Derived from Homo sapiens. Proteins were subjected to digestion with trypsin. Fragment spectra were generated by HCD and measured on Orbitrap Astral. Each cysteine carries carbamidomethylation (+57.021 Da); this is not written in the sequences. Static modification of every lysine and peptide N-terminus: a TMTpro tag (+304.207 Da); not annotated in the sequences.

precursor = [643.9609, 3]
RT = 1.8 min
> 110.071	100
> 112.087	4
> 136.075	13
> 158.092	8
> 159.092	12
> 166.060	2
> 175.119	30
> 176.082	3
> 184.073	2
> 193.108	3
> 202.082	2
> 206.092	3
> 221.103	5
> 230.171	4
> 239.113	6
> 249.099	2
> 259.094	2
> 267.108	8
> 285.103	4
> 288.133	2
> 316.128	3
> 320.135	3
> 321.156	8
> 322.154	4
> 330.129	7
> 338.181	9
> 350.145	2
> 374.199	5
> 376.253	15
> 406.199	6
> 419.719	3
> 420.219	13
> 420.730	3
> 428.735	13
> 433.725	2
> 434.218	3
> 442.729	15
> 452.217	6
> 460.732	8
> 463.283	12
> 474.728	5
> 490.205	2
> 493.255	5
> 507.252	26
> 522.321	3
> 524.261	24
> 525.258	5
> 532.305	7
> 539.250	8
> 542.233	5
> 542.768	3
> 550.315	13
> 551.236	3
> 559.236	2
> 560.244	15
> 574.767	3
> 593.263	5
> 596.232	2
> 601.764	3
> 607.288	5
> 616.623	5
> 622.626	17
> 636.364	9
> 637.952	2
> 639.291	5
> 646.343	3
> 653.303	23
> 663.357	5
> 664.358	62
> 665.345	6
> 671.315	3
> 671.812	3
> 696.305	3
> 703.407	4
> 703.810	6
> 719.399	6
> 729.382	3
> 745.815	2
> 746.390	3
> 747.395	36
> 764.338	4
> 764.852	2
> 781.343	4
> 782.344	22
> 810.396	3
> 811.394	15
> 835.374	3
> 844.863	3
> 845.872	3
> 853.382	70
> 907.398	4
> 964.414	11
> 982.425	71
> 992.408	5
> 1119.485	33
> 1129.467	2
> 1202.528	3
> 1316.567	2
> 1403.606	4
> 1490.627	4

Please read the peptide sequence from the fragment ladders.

Precursor record: m/z 643.9609 | charge 3+ | neutral mass 1928.861 Da.

With water plus a proton (19.018) as the starting point, the y ladder from the C-terminus reads:
y1 175.119: +156.101 = R
y2 338.181: +163.062 = Y
y3 524.261: +186.080 = W
y4 653.303: +129.042 = E
y5 782.344: +129.041 = E
y6 853.382: +71.038 = A
y7 982.425: +129.043 = E
y8 1119.485: +137.060 = H
Remaining mass between the last y ion and MH+: 810.38 = a gap, not read here

b ladder from the N-terminus, baseline proton = 1.007:
b1 376.253: +375.246 = A with the terminal +304.21
b2 463.283: +87.030 = S
b3 550.315: +87.032 = S
b4 664.358: +114.043 = N
b5 811.394: +147.036 = M(+15.99)

The match is the peptide ASSNM[+15.9949]HEAEEWYR. Its calculated mass is 1928.865 Da.

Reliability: 0.99
Assigned peaks:
immonium H 110.071
immonium R-NH3 112.087
immonium Y 136.075
y1-NH3 158.092
immonium W 159.092
y1 175.119
int SN-H2O 184.073
int SN 202.082
int HE-CO 239.113
int HE-H2O 249.099
int EE 259.094
int HE 267.108
int M[+15.9949]H 285.103
int EW-CO 288.133
int EW 316.128
y2-NH3 321.156
int EAE 330.129
y2 338.181
b1 376.253
b2 463.283
b6 2+ 474.728
a3 522.321
y3 524.261
b3-H2O 532.305
b7 2+ 539.250
b3 550.315
y8-H2O 2+ 551.236
y8 2+ 560.244
b8 2+ 574.767
parent-CH4SO 3+ 622.626
a4 636.364
parent-H2O 3+ 637.952
b9 2+ 639.291
b4-H2O 646.343
y4 653.303
b4 664.358
b10 2+ 703.810
b5-CH4SO 747.395
y5-H2O 764.338
y5 782.344
b5 811.394
y6-H2O 835.374
y6 853.382
y7-H2O 964.414
y7 982.425
y8 1119.485
y9-CH4SO 1202.528
y10-CH4SO 1316.567
y12-CH4SO 1490.627